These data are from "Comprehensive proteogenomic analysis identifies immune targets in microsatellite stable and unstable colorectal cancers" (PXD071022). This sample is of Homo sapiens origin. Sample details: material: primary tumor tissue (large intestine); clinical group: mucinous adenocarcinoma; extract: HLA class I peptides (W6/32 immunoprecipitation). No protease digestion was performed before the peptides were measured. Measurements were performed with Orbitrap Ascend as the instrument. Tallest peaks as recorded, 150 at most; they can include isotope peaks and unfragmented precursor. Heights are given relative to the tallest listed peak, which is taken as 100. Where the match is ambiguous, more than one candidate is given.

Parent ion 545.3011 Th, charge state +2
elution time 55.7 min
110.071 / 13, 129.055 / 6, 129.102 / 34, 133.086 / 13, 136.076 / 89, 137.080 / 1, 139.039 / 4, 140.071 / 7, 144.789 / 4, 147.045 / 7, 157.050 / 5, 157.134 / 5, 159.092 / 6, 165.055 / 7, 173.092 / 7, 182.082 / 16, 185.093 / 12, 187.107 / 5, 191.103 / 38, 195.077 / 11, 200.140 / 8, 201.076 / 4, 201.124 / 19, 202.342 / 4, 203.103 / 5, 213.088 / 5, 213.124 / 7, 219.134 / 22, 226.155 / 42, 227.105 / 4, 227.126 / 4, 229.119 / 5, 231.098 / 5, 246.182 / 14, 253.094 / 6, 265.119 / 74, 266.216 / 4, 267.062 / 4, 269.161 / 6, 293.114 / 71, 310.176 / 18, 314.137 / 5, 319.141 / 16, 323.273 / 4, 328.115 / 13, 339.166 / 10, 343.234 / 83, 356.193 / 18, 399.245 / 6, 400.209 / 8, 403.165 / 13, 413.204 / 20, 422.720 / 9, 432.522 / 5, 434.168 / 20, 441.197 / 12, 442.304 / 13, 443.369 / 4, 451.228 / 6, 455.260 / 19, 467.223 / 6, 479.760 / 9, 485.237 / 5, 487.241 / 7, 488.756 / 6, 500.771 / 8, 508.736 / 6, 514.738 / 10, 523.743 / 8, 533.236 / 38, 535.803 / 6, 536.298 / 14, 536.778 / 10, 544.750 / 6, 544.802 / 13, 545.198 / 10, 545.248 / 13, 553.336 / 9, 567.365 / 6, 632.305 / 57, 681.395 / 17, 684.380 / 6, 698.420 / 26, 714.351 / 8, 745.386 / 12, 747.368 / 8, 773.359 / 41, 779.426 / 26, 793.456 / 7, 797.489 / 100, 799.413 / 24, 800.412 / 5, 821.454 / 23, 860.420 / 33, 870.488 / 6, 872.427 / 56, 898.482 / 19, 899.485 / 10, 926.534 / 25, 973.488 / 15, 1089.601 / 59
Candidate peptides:
1) YEVQQVPKV, probability 0.99
Modified residues: none
Molecular formula: C50H80N12O15
Theoretical neutral mass: 1088.5866 Da
Error: +1.0 ppm
Bonds covered: 6 of 8
Protein: Protein angel homolog 2 (ANGEL2, Q5VTE6)
Stretches of unproven order: K8-V9
Assigned peaks: imm. Y = 136.076, imm. Y isotope = 137.080, y2 = 246.182, a2 = 265.119, b2 = 293.114, y3 = 343.234, internal VQQ = 356.193, y7(2+) = 399.245, y4 = 442.304, y8-17(2+) = 455.260, internal EVQQ = 485.237, prec-18(2+) = 536.298, y5-17 = 553.336, y6-17 = 681.395, y6 = 698.420, b6 = 747.368, y7 = 797.489, y8 = 926.534, prec = 1089.601
Another precursor seems to contribute: ETDIVVDHY/2 at m/z 545.76, with y1 = 182.082, b2 = 231.098, y2 = 319.141, y3 = 434.168, y4 = 533.236, y5 = 632.305, y6 = 745.386, y7 = 860.420